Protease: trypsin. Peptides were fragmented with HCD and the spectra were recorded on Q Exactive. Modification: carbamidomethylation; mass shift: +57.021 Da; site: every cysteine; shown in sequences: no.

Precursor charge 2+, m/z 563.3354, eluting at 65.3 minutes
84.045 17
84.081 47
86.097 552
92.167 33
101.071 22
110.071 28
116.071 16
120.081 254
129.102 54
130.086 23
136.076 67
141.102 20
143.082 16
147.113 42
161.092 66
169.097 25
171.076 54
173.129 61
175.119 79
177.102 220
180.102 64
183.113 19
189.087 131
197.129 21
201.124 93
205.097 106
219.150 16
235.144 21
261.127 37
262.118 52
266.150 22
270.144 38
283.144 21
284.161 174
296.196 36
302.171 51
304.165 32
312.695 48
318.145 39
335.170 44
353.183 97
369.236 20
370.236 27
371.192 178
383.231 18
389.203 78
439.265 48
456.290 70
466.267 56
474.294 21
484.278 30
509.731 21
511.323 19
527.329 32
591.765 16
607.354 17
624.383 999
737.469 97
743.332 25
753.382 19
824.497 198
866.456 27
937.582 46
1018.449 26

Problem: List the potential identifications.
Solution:
- TSLSLPAPAIR: very high, 99%

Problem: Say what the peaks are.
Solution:
ion	m/z
Imm-L/I	86.10
int PA-CO	141.10
a2	161.09
int PA	169.10
b2-H2O	171.08
int SL-CO	173.13
y1	175.12
int SL-H2O	183.11
b2	189.09
int SL	201.12
int PAP	266.15
b3-H2O	284.16
b3	302.17
y6(2+)	312.70
y7(2+)	369.24
b4-H2O	371.19
b4	389.20
y4-NH3	439.27
y4	456.29
b5-H2O	484.28
y5	527.33
y6-NH3	607.35
y6	624.38
y7	737.47
y8	824.50
y9	937.58

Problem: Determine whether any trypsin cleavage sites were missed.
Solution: The peptide contains none.

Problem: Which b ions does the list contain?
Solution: b2, b3 and b4.

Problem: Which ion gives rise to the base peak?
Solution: The peak at m/z 624.383 is assigned to y6, which represents the last 6 residues (PAPAIR), charge 1+.

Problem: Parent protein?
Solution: Phospholipid phosphatase 3 (Plpp3, Q99JY8), residues 283 to 293.